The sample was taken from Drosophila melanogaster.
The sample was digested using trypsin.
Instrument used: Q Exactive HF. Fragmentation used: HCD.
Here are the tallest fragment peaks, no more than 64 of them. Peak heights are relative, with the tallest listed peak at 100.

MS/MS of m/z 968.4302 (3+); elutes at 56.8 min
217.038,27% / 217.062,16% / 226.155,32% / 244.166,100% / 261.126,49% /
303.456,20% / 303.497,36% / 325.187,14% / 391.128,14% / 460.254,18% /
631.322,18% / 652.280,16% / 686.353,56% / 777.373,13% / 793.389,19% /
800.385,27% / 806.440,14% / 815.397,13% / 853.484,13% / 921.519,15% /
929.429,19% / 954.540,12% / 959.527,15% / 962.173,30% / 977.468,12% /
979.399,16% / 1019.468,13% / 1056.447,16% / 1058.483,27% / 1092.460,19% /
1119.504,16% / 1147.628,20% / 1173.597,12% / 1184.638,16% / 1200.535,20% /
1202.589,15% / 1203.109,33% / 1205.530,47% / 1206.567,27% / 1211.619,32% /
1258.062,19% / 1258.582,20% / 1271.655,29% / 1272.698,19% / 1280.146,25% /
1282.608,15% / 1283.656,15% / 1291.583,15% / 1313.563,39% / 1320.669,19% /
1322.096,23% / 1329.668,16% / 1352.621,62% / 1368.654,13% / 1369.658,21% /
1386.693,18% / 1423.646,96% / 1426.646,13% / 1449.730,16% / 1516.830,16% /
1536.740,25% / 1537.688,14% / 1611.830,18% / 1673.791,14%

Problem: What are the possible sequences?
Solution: IM(+15.99)QDYAEAYEHIAFFEENPENQAK
Match confidence: 99%

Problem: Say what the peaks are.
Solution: 460.254 y4, 686.353 y6, 800.385 y7, 929.429 y8, 1058.483 y9, 1205.530 y10, 1352.621 y11, 1423.646 y12, 1536.740 y13, 1673.791 y14, 1200.535 y20 2+, 1258.062 y21 2+, 1322.096 y22 2+, 261.126 b2, 1313.563 y22-NH3 2+, 325.187 b3-CH4SO, 391.128 internal-M(+15.99)QD

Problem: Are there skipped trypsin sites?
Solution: None were missed.